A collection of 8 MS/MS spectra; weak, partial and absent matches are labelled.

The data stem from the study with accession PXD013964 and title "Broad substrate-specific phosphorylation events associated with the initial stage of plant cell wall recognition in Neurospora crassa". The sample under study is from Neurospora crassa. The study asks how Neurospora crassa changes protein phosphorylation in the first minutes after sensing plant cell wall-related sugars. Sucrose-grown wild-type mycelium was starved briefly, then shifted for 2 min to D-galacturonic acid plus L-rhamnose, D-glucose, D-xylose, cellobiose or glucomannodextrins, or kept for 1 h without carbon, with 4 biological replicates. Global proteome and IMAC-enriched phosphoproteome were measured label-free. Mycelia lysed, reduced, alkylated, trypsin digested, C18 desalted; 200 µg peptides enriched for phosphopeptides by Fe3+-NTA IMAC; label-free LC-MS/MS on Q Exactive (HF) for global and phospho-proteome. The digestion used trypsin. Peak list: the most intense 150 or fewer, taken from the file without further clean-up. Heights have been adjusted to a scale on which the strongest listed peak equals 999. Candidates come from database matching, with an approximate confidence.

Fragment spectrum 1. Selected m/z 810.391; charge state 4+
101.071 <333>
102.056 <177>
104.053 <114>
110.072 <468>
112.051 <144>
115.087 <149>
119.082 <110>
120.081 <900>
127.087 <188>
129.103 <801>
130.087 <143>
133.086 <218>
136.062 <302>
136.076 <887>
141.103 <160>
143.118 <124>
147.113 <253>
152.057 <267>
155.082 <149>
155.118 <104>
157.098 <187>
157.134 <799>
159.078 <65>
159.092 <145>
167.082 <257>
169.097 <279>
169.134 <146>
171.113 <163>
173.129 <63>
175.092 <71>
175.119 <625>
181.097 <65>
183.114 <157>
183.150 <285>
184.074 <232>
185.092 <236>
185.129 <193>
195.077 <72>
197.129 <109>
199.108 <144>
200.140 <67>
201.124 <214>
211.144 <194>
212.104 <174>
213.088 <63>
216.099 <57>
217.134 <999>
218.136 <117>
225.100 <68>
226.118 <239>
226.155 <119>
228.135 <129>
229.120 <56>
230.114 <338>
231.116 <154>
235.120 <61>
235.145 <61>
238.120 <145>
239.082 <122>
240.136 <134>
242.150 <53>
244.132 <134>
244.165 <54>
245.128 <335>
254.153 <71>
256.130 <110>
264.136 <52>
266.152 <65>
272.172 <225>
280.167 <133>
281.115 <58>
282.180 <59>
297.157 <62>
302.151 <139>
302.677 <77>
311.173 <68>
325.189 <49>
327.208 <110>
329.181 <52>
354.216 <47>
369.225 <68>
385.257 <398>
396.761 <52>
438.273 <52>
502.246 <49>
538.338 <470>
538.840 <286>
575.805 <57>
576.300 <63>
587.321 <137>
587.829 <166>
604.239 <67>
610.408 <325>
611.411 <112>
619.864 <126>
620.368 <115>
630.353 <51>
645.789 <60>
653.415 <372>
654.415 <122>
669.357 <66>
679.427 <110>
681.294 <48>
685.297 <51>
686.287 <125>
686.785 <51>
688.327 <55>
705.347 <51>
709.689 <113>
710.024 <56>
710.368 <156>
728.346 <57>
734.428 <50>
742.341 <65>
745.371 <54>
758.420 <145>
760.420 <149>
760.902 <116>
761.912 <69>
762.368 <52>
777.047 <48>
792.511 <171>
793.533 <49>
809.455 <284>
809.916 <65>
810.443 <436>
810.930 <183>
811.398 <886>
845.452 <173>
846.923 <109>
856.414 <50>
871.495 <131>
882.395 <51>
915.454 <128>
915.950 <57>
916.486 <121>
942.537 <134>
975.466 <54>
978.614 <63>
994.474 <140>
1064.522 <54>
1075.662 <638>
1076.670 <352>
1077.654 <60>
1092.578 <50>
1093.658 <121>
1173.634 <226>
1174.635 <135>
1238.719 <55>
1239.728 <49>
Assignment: ALPFGSEDARS[Phospho]PTYVTQYPSVLS[Phospho]PKPLR isolated at M+2 35%; alternatively ALPFGS[Phospho]EDARSPTYVTQYPSVLS[Phospho]PKPLR isolated at M+2 15%; alternatively ALPFGSEDARSPTYVT[Phospho]QYPSVLS[Phospho]PKPLR isolated at M+2 15%; alternatively ALPFGSEDARSPTY[Phospho]VTQYPSVLS[Phospho]PKPLR isolated at M+2 15%
Assignments, assuming the first:
ion	m/z
Q immonium	101.07
E immonium	102.06
F immonium	120.08
Y immonium	136.08
a_2	157.13
y_1	175.12
b_2	185.13
b_3	282.18
internal PFG	302.15
internal VTQ-18	311.17
internal VTQ	329.18
y_3	385.26
y_7-98^2	396.76
y_10-98^2	538.34
y_10-98^2 isotope	538.84
y_10^2	587.32
y_5	610.41
y_5 isotope	611.41
y_11-98^2	619.86
y_11-98^2 isotope	620.37
b_12-18^2	645.79
y_6-98	679.43
y_13-98^2	734.43
y_7-98	792.51
y_9-98	978.61
y_10-98	1075.66
y_10-98 isotope	1076.67
y_10	1173.63
y_10 isotope	1174.64
y_11-98	1238.72
y_11-98 isotope	1239.73

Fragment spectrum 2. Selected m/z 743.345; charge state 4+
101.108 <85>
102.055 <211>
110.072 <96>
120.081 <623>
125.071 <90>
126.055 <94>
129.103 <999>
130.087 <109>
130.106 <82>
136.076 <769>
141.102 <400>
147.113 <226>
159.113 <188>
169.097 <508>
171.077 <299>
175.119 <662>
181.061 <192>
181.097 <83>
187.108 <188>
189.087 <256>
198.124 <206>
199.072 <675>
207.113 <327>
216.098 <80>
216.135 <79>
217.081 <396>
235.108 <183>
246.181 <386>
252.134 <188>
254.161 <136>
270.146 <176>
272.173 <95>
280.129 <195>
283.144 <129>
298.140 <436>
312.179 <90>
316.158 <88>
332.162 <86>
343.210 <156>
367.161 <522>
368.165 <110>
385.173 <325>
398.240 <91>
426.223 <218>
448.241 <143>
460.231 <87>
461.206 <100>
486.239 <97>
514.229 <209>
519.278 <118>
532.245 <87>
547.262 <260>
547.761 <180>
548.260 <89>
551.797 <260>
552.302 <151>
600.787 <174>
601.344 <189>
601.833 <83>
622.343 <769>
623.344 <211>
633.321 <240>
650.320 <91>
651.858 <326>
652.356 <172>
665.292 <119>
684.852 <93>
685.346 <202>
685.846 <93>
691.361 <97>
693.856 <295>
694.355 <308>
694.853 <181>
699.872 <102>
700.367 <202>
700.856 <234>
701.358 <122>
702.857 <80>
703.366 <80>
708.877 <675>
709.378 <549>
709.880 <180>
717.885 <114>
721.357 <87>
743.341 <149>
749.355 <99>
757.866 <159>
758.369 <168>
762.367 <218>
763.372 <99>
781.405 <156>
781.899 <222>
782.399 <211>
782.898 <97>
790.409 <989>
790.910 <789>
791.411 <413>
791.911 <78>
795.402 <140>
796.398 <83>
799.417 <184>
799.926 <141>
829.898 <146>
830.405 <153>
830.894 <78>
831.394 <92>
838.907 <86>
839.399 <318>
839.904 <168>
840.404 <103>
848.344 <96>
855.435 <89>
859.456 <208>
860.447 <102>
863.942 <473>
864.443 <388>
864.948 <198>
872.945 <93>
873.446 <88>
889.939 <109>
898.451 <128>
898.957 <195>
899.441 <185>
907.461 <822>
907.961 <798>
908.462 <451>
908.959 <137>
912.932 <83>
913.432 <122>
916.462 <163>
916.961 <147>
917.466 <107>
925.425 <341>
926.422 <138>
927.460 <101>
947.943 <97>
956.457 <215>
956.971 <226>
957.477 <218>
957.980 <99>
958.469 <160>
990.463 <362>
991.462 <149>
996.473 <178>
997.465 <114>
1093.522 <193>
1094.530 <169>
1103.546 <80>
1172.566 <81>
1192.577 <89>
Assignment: KSFDAS[Phospho]AANVRPFSESTPAYENASDVK isolated at M+2 60%; alternatively KS[Phospho]FDASAANVRPFSESTPAYENASDVK isolated at M+2 30%
Taxon: Neurospora crassa
Assignments, assuming the first:
ion	m/z
a_1	101.11
E immonium	102.06
F immonium	120.08
y_1-18	129.10
y_1-17	130.09
y_1-18 isotope	130.11
Y immonium	136.08
y_1	147.11
b_2-18	198.12
b_2	216.14
y_2	246.18
y_4	448.24
b_4-17	461.21
y_5	519.28
b_5-17	532.25
y_10^2	547.26
y_10^2 isotope	547.76
y_10^2 2nd isotope	548.26
y_6	633.32
y_7	762.37
y_7 isotope	763.37
b_16-98^2	838.91
y_8	925.43
y_8 isotope	926.42
y_18-17^2	990.46
y_9	996.47
y_10	1093.52
y_10 isotope	1094.53

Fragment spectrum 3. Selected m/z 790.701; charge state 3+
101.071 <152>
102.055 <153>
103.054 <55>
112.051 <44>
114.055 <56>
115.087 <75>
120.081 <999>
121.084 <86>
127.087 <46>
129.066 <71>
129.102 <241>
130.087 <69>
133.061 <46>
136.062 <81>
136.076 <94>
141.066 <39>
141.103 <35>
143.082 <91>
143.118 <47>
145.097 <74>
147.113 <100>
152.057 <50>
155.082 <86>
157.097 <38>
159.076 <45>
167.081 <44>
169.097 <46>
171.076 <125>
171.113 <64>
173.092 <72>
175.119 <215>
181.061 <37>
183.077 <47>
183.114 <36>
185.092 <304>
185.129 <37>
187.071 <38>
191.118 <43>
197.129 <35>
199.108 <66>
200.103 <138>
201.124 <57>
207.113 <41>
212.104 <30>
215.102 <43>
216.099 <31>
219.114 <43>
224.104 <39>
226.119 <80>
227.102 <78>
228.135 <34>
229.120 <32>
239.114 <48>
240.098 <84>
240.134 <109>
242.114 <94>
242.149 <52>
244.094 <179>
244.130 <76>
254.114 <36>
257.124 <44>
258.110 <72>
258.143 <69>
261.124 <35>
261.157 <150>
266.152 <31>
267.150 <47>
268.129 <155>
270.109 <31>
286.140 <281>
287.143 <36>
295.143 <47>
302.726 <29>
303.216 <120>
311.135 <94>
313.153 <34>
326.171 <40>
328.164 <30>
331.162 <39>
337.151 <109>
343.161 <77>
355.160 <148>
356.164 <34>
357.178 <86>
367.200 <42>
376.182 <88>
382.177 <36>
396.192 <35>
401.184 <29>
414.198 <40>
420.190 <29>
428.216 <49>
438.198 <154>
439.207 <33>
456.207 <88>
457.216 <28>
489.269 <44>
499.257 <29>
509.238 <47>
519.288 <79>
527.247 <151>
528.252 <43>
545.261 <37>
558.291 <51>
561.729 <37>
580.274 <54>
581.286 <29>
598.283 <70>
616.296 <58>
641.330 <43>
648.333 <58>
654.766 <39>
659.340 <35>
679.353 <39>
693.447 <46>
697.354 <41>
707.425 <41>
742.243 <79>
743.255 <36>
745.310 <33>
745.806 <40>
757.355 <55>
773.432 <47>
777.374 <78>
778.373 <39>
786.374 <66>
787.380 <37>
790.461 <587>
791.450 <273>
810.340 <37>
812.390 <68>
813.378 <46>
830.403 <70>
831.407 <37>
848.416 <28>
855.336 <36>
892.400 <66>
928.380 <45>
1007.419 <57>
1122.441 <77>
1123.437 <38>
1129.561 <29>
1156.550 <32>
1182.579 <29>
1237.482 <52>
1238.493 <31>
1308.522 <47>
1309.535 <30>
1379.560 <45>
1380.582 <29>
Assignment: QPSTS[Phospho]PAANGAATTTTTNGPTKSK isolated at M+1 10%; alternatively QPSTSPAANGAAT[Phospho]TTTTN[Deamidated]GPTKSK 5%; alternatively QPSTSPAAN[Deamidated]GAAT[Phospho]TTTTNGPTKSK 5%
Assignments, assuming the first:
ion	m/z
a_1	101.07
y_1-18	129.10
y_1-17	130.09
y_1	147.11
b_2	226.12
b_3-18	295.14
b_3	313.15
b_4-18	396.19
b_4	414.20
b_6-98	580.27

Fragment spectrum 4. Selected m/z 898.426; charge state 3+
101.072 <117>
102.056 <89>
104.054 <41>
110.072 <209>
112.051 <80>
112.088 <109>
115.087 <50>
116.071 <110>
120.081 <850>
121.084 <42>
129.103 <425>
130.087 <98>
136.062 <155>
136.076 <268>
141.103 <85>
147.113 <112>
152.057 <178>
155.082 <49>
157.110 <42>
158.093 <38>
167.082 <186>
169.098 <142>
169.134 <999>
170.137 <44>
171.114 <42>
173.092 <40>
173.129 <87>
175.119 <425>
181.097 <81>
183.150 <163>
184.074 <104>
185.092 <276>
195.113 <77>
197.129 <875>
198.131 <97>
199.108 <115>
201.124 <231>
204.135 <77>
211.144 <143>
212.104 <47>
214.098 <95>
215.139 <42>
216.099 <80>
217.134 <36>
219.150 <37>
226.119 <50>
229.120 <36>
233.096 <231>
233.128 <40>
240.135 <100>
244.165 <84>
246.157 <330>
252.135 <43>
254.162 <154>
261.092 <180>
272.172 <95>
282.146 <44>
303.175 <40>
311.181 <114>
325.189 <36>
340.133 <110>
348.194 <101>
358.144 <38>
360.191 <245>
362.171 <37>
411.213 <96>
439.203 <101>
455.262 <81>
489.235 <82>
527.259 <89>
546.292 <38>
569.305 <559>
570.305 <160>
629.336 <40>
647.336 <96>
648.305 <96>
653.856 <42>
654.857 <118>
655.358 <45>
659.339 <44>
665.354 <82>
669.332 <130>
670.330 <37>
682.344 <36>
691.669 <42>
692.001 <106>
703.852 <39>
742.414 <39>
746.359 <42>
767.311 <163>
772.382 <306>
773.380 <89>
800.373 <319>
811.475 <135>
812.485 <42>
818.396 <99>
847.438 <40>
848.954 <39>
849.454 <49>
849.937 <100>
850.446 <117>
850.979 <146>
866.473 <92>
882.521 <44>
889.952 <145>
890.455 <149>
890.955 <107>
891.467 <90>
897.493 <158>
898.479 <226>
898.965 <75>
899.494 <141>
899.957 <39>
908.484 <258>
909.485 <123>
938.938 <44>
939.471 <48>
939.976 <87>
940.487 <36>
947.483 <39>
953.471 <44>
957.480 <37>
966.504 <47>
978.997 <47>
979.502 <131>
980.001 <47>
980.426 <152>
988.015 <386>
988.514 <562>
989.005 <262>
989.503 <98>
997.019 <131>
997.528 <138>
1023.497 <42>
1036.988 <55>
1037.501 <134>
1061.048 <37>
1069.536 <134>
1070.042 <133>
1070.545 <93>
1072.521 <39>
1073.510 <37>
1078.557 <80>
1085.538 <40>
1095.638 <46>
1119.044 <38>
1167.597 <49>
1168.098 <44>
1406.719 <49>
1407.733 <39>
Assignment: EMPVYPVGYQTTSHLPRS[Phospho]PPEAR isolated at M+1 60%; alternatively EMPVYPVGYQTTS[Phospho]HLPRSPPEAR isolated at M+1 10%; alternatively EMPVYPVGYQTT[Phospho]SHLPRSPPEAR isolated at M+1 10%
Assignments, assuming the first:
ion	m/z
Q immonium	101.07
a_1	102.06
M immonium	104.05
H immonium	110.07
R-17 immonium	112.09
Y immonium	136.08
y_1-18	157.11
y_1-17	158.09
y_1	175.12
a_2	233.10
y_2	246.16
b_2	261.09
b_3-18	340.13
b_3	358.14
internal PVY	360.19
b_4-18	439.20
y_5	569.31
y_5 isotope	570.31
y_12-98^2	665.35
y_16-98^2	889.95
y_16-98^2 isotope	890.46
y_16-98^2 2nd isotope	890.96
y_16^2	938.94
y_17-98^2	939.47
y_17-98^2 isotope	939.98
b_17^2	979.00
b_17^2 isotope	979.50
b_17^2 2nd isotope	980.00
y_18-98^2	988.02
y_18-98^2 isotope	988.51
y_18^2	1036.99
y_19-98^2	1069.54
y_19-98^2 isotope	1070.04
y_19-98^2 2nd isotope	1070.55
y_21-98^2	1167.60
y_21-98^2 isotope	1168.10

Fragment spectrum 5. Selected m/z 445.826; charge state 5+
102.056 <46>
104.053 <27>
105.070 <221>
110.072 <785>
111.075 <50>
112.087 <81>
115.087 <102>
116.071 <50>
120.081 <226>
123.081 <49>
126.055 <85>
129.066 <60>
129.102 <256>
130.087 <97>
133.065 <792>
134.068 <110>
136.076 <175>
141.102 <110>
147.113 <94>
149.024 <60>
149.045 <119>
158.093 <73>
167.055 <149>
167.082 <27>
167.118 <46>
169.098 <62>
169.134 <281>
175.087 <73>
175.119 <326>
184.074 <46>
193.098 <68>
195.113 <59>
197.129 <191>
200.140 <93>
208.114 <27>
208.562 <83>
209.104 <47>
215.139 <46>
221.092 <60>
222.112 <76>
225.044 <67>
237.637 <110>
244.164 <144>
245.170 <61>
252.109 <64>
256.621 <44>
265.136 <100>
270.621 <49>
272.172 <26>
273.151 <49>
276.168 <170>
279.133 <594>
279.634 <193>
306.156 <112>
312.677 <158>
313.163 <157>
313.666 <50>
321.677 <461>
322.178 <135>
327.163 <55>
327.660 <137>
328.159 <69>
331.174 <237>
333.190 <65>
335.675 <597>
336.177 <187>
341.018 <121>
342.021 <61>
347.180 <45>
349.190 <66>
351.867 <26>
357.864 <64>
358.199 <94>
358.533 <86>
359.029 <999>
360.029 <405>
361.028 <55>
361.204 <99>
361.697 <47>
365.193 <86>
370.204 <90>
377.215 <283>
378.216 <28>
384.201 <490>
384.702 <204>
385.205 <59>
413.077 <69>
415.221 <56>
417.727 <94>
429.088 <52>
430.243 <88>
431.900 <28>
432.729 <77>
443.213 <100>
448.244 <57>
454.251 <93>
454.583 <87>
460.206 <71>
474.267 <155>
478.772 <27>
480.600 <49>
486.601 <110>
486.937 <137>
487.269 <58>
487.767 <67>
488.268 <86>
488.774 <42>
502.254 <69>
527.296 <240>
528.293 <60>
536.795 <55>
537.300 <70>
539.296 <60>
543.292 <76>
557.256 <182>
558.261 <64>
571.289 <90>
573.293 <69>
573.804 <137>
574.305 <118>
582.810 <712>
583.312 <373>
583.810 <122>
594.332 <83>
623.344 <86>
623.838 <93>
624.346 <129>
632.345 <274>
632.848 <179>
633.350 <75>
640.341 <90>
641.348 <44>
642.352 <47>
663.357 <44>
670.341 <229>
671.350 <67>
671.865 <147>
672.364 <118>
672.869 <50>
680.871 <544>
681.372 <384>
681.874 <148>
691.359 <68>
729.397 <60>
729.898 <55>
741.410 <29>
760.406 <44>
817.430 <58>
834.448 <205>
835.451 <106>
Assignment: PAHHNLPPVSSRPPPS[Phospho]PTTR 99%
Monoisotopic mass: 2224.0902 Da
Taxon: Neurospora crassa
Assignments:
ion	m/z
H immonium	110.07
H immonium isotope	111.08
R-17 immonium	112.09
a_2	141.10
y_1-17	158.09
internal PP-28	167.12
b_2	169.10
internal PV-28	169.13
y_1	175.12
internal PP	195.11
internal PV	197.13
internal AH	209.10
b_4^2	222.11
y_4^2	237.64
internal HN	252.11
b_5-17^2	270.62
y_2	276.17
b_5^2	279.13
b_5^2 isotope	279.63
b_3	306.16
internal SSR-18	313.16
b_6-17^2	327.16
internal SSR	331.17
b_6^2	335.68
b_6^2 isotope	336.18
internal HNL	365.19
y_3	377.22
y_3 isotope	378.22
b_7^2	384.20
b_7^2 isotope	384.70
b_7^2 2nd isotope	385.21
a_4	415.22
y_8-98^2	417.73
internal VSSR	430.24
b_12^3	431.90
b_8^2	432.73
b_4	443.21
internal AHHN	460.21
y_4	474.27
internal HHNL	502.25
internal PVSSR	527.30
y_10-98^2	539.30
y_5-98	543.29
b_5	557.26
b_5 isotope	558.26
y_11-98^2	582.81
y_11-98^2 isotope	583.31
y_11-98^2 2nd isotope	583.81
internal PPVSSR	624.35
y_12-98^2	632.35
y_12-98^2 isotope	632.85
y_12-98^2 2nd isotope	633.35
y_6-98	640.34
y_6-98 isotope	641.35
a_6	642.35
b_6	670.34
b_6 isotope	671.35
y_13-98^2	680.87
y_13-98^2 isotope	681.37
y_13-98^2 2nd isotope	681.87
y_14-98^2	729.40
y_14-98^2 isotope	729.90
y_8-98	834.45
y_8-98 isotope	835.45

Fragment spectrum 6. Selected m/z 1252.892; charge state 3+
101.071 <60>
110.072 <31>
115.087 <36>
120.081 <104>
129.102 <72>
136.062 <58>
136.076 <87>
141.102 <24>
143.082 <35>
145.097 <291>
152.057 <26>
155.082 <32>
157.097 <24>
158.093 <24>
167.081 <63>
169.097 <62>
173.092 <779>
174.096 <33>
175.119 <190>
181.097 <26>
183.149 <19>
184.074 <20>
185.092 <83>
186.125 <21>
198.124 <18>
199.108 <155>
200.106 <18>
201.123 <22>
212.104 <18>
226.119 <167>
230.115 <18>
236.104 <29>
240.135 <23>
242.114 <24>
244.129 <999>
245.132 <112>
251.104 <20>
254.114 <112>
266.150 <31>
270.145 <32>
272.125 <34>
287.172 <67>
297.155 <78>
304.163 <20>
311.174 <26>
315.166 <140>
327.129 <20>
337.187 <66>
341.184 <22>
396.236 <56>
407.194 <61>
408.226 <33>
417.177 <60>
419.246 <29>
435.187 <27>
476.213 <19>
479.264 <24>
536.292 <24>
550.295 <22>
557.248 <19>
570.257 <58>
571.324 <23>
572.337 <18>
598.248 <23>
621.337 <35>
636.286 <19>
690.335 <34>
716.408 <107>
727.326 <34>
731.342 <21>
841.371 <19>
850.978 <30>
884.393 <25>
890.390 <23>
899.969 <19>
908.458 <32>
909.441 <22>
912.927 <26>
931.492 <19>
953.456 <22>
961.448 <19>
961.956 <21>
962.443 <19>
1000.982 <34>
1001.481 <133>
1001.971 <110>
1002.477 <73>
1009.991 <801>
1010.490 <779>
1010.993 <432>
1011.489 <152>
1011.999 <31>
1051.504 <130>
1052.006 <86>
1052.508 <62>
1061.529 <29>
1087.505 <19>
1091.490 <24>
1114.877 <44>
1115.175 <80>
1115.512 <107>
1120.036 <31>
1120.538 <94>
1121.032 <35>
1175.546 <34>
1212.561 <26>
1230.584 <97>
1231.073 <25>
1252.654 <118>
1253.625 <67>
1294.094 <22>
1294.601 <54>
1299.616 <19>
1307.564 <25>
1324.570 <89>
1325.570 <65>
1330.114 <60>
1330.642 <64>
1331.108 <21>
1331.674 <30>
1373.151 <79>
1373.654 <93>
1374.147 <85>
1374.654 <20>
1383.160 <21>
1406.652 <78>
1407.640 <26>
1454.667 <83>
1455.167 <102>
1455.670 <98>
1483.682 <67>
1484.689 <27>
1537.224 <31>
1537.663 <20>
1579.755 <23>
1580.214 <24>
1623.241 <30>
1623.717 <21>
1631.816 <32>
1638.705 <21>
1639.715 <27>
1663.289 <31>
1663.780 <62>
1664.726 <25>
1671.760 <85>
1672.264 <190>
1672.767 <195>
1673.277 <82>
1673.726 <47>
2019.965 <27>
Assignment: TAAAPSSYYSAQGYHT[Phospho]PPRGQPSSSLYNVMSNER isolated at M+2 90%
Monoisotopic mass: 3753.6519 Da
Taxon: Neurospora crassa
Assignments:
ion	m/z
Q immonium	101.07
H immonium	110.07
internal AA-28	115.09
Y immonium	136.08
internal AP-28	141.10
internal AA	143.08
a_2	145.10
b_2-18	155.08
internal PS-28	157.10
y_1-17	158.09
internal PS-18	167.08
internal AP	169.10
b_2	173.09
b_2 isotope	174.10
y_1	175.12
internal PS	185.09
internal SL	201.12
b_3-18	226.12
internal AAP	240.14
b_3	244.13
b_3 isotope	245.13
internal SY	251.10
internal PSS-18	254.11
internal PSS	272.13
a_4	287.17
b_4-18	297.16
y_2	304.16
b_4	315.17
internal PSSY	435.19
internal PPRGQ	536.29
internal PSSYY	598.25
b_8-18	731.34
y_16^2	912.93
y_18-18^2	1000.98
y_18-17^2	1001.48
y_18^2	1009.99
y_18^2 isotope	1010.49
y_18^2 2nd isotope	1010.99
y_18^2 3rd isotope	1011.49
y_19-98^2	1051.50
y_19-98^2 isotope	1052.01
y_19-98^2 2nd isotope	1052.51
b_21-98^2	1087.51
y_19-18^2	1091.49
y_20-98^2	1120.04
y_20-98^2 isotope	1120.54
y_20-98^2 2nd isotope	1121.03
y_10	1212.56
y_25-98^2	1373.15
y_25-98^2 isotope	1373.65
y_25-98^2 2nd isotope	1374.15
y_25-98^2 3rd isotope	1374.65
y_26-98^2	1454.67
y_26-98^2 isotope	1455.17
y_26-98^2 2nd isotope	1455.67
y_13	1483.68
y_13 isotope	1484.69
b_15-18	1537.66
y_29-98^2	1623.24
b_16-98	1638.71
b_16-98 isotope	1639.72
y_30-98^2	1671.76
y_30-98^2 isotope	1672.26
y_30-98^2 2nd isotope	1672.77
y_30-98^2 3rd isotope	1673.28

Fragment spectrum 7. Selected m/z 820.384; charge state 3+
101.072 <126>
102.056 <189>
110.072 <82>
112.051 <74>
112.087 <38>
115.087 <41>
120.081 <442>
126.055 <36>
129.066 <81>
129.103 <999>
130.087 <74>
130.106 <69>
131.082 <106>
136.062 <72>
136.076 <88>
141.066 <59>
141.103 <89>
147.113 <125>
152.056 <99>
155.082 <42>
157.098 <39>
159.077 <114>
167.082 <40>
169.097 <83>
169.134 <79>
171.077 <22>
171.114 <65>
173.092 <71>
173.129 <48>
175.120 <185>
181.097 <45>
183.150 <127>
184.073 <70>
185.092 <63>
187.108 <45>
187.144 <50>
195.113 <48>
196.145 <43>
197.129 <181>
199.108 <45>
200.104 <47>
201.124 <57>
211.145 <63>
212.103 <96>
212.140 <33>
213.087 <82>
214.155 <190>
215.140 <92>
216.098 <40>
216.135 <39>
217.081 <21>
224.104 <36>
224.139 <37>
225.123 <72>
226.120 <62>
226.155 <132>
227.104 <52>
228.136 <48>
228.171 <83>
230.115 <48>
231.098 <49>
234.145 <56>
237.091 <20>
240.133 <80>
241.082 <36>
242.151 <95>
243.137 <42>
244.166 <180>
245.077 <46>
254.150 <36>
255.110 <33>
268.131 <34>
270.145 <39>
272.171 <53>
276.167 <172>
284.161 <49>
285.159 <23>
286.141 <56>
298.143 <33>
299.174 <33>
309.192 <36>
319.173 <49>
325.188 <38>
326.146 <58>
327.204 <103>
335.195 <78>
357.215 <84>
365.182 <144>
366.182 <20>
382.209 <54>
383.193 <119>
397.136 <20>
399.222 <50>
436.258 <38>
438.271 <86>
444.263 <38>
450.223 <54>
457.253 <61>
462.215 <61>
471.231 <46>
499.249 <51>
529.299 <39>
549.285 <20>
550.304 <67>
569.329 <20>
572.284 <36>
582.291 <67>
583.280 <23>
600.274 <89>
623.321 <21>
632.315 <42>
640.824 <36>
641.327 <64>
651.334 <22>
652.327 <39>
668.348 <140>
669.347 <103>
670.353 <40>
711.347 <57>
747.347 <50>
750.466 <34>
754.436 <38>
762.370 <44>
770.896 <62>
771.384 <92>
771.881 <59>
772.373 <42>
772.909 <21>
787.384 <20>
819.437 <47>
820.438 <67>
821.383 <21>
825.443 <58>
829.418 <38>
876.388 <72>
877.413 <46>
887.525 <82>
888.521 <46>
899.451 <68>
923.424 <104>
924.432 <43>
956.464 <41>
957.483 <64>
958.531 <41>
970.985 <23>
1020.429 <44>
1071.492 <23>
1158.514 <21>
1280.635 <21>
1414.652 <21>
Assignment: QLGTVSTLQTEFDDPDSAKT[Phospho]PK isolated at M+1 80%; alternatively QLGTVSTLQTEFDDPDS[Phospho]AKTPK isolated at M+1 10%
Taxon: Neurospora crassa
Assignments, assuming the first:
ion	m/z
a_1	101.07
E immonium	102.06
F immonium	120.08
y_1-18	129.10
y_1-17	130.09
y_1-18 isotope	130.11
y_1	147.11
a_2	214.16
b_2-18	224.14
b_2-17	225.12
y_2-18	226.16
b_2	242.15
y_2	244.17
b_3	299.17
y_3-98	327.20
b_4-18	382.21
b_4-17	383.19
y_8^2	462.22
internal PDSAK	499.25
y_6	711.35
y_8-98	825.44
y_8	923.42
y_8 isotope	924.43
y_19-18^2	1071.49

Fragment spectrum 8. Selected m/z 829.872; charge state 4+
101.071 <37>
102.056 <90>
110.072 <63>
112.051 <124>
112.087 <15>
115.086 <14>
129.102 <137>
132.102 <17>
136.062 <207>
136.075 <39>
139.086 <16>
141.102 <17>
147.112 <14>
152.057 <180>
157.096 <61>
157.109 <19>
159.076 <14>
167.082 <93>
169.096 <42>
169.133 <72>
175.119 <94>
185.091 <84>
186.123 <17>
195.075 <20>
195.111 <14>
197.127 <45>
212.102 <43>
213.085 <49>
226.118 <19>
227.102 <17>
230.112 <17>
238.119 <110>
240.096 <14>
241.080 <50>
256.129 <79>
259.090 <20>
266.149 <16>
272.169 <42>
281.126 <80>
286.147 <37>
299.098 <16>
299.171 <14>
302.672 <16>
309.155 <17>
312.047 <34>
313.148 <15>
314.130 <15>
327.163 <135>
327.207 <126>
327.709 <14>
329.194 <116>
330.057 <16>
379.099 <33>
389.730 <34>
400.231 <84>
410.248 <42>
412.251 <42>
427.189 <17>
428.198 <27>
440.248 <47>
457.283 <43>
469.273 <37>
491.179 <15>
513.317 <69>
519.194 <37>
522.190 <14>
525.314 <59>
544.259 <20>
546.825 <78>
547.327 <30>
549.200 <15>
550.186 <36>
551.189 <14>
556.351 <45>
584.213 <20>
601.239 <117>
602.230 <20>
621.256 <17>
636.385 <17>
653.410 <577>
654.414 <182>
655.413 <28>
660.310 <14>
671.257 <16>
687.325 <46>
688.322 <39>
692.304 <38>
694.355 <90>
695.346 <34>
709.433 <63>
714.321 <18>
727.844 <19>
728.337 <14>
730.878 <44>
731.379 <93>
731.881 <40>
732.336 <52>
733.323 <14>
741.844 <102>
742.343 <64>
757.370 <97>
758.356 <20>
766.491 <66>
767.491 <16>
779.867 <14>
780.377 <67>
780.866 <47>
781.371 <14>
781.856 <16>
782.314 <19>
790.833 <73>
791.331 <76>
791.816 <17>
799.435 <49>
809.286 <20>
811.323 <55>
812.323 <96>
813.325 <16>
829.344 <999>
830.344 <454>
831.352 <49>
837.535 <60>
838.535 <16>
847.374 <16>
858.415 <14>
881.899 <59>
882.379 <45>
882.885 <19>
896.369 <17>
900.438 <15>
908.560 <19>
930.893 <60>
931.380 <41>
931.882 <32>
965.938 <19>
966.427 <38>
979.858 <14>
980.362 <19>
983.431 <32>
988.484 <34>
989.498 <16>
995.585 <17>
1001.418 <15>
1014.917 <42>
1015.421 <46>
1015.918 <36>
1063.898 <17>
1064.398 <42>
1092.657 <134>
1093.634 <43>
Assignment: NS[Phospho]M[Oxidation]RPATESREGS[Phospho]VPNS[Phospho]PAPSAALPVGRPK 30%; alternatively NS[Phospho]M[Oxidation]RPATES[Phospho]REGSVPNS[Phospho]PAPSAALPVGRPK 20%; alternatively NS[Phospho]M[Oxidation]RPAT[Phospho]ESREGSVPNS[Phospho]PAPSAALPVGRPK 10%; alternatively NSM[Oxidation]RPAT[Phospho]ESREGS[Phospho]VPNS[Phospho]PAPSAALPVGRPK 10%
Assignments, assuming the first:
ion	m/z
E immonium	102.06
R-17 immonium	112.09
y_1-18	129.10
y_1	147.11
y_5^3	186.12
internal SAA-18	212.10
internal SAA	230.11
internal APS-18	238.12
internal APS	256.13
internal PAP	266.15
internal APSA	327.16
y_6^2	327.21
y_6^2 isotope	327.71
internal PNS[Phospho]	379.10
internal PVGR	410.25
internal PSAAL	440.25
y_4	457.28
y_11^2	546.83
y_11^2 isotope	547.33
y_5	556.35
y_6-17	636.39
y_6	653.41
y_6 isotope	654.41
y_6 2nd isotope	655.41
y_7	766.49
y_7 isotope	767.49
b_14-98^2	790.83
b_14-98^2 isotope	791.33
y_8	837.54
y_8 isotope	838.54
b_16-98^2	896.37
y_9	908.56
b_17-98^2	979.86
b_17-98^2 isotope	980.36
y_10	995.59
b_19-98^2	1063.90
y_11	1092.66